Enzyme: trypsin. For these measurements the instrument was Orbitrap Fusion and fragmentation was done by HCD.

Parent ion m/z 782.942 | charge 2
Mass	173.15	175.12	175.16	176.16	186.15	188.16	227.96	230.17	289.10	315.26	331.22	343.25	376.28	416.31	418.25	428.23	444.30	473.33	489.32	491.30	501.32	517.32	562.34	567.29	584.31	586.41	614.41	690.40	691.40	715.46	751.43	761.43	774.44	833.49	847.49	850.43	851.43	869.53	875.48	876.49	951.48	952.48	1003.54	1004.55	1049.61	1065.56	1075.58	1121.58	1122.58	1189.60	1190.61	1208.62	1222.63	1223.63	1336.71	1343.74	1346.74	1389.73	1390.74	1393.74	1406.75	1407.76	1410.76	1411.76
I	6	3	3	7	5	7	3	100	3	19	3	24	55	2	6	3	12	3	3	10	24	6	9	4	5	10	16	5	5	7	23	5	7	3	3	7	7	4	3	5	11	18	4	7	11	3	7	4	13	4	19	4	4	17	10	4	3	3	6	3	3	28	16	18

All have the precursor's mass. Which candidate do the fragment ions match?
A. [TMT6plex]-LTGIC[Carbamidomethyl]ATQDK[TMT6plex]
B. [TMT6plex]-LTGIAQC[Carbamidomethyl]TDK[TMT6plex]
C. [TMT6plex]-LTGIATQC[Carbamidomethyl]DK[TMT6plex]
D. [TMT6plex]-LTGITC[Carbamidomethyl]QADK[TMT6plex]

D
Matched b and y fragment ions: 11 for A, 10 for B, 10 for C and 16 for D.

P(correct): 99%
Fragment assignments: 376.28 (y1), 491.30 (y2), 562.34 (y3), 690.40 (y4), 850.43 (y5), 951.48 (y6), 1121.58 (y8), 1222.63 (y9), 343.25 (b1), 444.30 (b2), 501.32 (b3), 614.41 (b4), 715.46 (b5), 875.48 (b6), 1003.54 (b7), 1189.60 (b9), 315.26 (a1), 416.31 (a2), 473.33 (a3), 586.41 (a4), 847.49 (a6), 230.17 (cleaved tag), 851.43 (y5 M+1)